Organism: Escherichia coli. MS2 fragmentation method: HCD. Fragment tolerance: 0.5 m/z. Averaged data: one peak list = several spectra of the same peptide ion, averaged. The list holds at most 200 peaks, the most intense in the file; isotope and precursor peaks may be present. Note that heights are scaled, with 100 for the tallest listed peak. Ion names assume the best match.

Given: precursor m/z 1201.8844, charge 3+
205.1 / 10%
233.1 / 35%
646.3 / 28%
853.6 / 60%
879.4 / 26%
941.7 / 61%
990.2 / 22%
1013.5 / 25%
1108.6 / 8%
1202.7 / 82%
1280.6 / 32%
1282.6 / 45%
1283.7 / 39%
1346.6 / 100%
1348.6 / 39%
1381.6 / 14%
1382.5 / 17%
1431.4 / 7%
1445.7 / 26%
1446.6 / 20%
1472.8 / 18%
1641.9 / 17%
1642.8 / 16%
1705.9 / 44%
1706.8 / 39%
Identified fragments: 646.3 [y5+], 853.6 [y14++], 1013.5 [y8+], 1280.6 [b13+], 1346.6 [y11+], 1445.7 [y12+], 1446.6 [y12+ isotope], 1705.9 [y14+], 1706.8 [y14+ isotope]
Top hit: GPTHENQLGAGAFGGYQVNPYVGFEM[Oxidation]GYDWLGR
Posterior probability: 60%